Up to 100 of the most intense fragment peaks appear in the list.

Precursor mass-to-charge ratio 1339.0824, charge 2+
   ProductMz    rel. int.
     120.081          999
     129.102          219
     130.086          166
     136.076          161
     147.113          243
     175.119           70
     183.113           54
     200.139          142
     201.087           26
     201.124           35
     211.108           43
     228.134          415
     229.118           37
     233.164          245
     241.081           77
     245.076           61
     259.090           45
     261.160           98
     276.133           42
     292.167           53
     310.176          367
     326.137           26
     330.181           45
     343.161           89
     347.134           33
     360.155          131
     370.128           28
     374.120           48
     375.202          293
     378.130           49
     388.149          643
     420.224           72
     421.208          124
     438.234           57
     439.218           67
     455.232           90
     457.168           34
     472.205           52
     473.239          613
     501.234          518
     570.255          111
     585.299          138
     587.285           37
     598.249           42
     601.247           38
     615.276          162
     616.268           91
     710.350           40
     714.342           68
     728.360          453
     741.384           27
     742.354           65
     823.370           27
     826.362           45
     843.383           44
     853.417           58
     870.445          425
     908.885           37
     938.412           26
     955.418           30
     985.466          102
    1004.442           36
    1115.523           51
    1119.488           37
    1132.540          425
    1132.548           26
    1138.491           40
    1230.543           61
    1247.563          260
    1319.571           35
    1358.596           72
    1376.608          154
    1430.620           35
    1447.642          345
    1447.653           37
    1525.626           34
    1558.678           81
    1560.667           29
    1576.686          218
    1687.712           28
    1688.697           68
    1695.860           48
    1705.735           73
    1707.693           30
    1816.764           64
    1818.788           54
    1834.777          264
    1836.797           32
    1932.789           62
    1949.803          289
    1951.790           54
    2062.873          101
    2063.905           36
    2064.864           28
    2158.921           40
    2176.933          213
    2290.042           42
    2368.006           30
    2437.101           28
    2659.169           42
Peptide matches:
- [Gln->pyro-Glu]-QEFINLDEEEAEDFDREFQYK: near certain
Modifications: cyclisation to pyroglutamate on the N-terminus; Molecular formula: C119H165N27O44; Monoisotopic mass: 2676.1504 Da; Matched intensity: 85%; From protein: Myeloid leukemia factor isoform X1 (LOC118271750, A0A9R0D7X2); Organism: Spodoptera frugiperda; Order not shown by the fragments: Q1-E2
Interpreted peaks: 147.113 (y1); 310.176 (y2); 438.234 (y3); 585.299 (y4); 714.342 (y5); 870.445 (y6); 985.466 (y7); 1132.540 (y8); 1247.563 (y9); 1376.608 (y10); 1447.653 (y11); 1576.686 (y12); 1705.735 (y13); 1834.777 (y14); 1949.803 (y15); 2062.873 (y16); 2176.933 (y17); 2437.101 (y19); 241.081 (b2); 388.149 (b3); 501.234 (b4); 615.276 (b5); 728.360 (b6); 843.383 (b7); 2368.006 (b19); 129.102 (y1-H2O); 130.086 (y1-NH3); 292.167 (y2-H2O); 420.224 (y3-H2O); 421.208 (y3-NH3); 853.417 (y6-NH3); 1115.523 (y8-NH3); 1230.543 (y9-NH3); 1358.596 (y10-H2O); 1558.678 (y12-H2O); 1687.712 (y13-H2O); 1688.697 (y13-NH3); 1816.764 (y14-H2O); 908.885 (y14-H2O^2+); 1932.789 (y15-NH3); 2158.921 (y17-H2O); 598.249 (b5-NH3); 710.350 (b6-H2O); 826.362 (b7-NH3); 360.155 (a3); 473.239 (a4); 587.285 (a5); 200.139 (int IN-CO); 201.087 (int EA); 201.124 (int LD-CO); 228.134 (int IN); 229.118 (int LD); 233.164 (int FI-CO); 245.076 (int DE); 259.090 (int EE); 261.160 (int FI); 276.133 (int FQ); 343.161 (int NLD); 374.120 (int DEE); 375.202 (int FIN); 378.130 (int DFD); 472.205 (int NLDE); 120.081 (immonium F); 136.076 (immonium Y)

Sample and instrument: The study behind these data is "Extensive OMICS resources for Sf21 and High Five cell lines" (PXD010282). Species listed for the study: Spodoptera frugiperda and Trichoplusia ni. Protease used: trypsin. Note that fragments of known charge are reported as if singly charged.